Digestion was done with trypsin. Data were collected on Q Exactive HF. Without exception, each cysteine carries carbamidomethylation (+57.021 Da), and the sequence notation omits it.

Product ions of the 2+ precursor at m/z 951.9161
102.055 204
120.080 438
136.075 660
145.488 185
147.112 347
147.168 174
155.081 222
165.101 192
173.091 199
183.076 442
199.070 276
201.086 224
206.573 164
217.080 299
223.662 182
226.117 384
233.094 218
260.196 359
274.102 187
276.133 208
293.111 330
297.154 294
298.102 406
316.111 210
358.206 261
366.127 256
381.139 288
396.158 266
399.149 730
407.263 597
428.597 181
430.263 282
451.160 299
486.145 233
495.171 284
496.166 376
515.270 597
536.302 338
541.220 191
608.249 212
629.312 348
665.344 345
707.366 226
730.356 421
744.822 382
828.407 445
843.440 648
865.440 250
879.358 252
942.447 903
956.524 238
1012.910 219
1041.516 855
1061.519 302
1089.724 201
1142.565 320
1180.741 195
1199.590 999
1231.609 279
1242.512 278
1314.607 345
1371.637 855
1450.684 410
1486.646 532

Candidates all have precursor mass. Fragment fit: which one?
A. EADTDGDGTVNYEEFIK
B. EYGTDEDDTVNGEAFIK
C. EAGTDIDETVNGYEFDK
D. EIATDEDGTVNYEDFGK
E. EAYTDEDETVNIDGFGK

A = EADTDGDGTVNYEEFIK. Matched b and y ions by option: 15 for A, 4 for B, 2 for C, 2 for D and 2 for E.

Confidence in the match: high
Ions assigned: 102.06 -> a1 | 120.08 -> imm. F | 136.08 -> imm. Y | 147.11 -> y1 | 173.09 -> a2 | 183.08 -> b2-H2O | 199.07 -> int(DT-H2O) | 201.09 -> b2 | 217.08 -> int(DT) | 260.20 -> y2 | 274.10 -> int(TDG) | 293.11 -> int(YE) | 298.10 -> b3-H2O | 316.11 -> b3 | 399.15 -> b4-H2O | 407.26 -> y3 | 536.30 -> y4 | 665.34 -> y5 | 828.41 -> y6 | 942.45 -> y7 | 1041.52 -> y8 | 1142.57 -> y9 | 1199.59 -> y10 | 1314.61 -> y11 | 1371.64 -> y12 | 1486.65 -> y13